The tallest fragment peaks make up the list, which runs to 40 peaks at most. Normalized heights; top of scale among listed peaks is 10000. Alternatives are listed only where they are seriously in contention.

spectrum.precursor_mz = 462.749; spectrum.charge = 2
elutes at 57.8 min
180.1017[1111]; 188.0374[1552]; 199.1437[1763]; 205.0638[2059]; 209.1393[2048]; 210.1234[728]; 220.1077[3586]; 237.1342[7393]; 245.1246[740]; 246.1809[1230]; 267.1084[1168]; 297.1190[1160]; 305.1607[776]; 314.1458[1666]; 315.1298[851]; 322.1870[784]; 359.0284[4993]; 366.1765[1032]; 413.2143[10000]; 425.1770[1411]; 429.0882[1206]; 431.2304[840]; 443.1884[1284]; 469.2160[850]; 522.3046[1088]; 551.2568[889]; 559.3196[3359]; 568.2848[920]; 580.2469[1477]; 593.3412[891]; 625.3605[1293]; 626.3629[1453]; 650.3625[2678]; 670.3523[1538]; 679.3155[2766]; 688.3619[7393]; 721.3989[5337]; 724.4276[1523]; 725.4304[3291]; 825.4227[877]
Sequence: VHEGQQVK (99%)
Mods: none | Molecular formula: C39H65N13O13 | Cleavages seen: 5 of 7 | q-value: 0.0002 | From protein: ABC-type export system, membrane fusion protein (CT0553, Q8KEX9) | Cleavage: one end was not made by the enzyme
Matched peaks:
180.1017[1111] ?; 188.0374[1552] ?; 199.1437[1763] ?; 205.0638[2059] ?; 209.1393[2048] a(2); 210.1234[728] ?; 220.1077[3586] ?; 237.1342[7393] b(2); 245.1246[740] ?; 246.1809[1230] y(2); 267.1084[1168] internal HE; 297.1190[1160] internal EGQ-H2O; 305.1607[776] ?; 314.1458[1666] internal GQQ; 315.1298[851] internal EGQ; 322.1870[784] ?; 359.0284[4993] ?; 366.1765[1032] b(3); 413.2143[10000] y(7)(2+); 425.1770[1411] ?; 429.0882[1206] ?; 431.2304[840] ?; 443.1884[1284] internal EGQQ; 469.2160[850] ?; 522.3046[1088] ?; 551.2568[889] b(5); 559.3196[3359] y(5); 568.2848[920] ?; 580.2469[1477] ?; 593.3412[891] ?; 625.3605[1293] ?; 626.3629[1453] ?; 650.3625[2678] ?; 670.3523[1538] y(6)-H2O; 679.3155[2766] b(6); 688.3619[7393] y(6); 721.3989[5337] ?; 724.4276[1523] ?; 725.4304[3291] ?; 825.4227[877] y(7)

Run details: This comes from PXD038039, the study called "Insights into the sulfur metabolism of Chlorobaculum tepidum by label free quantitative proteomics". Organism(s): Chlorobaculum tepidum TLS. Sample conditions: material: whole cell lysate; time: 40 hours post incubation. The proteins had been digested by trypsin. Ion dissociation was performed by HCD.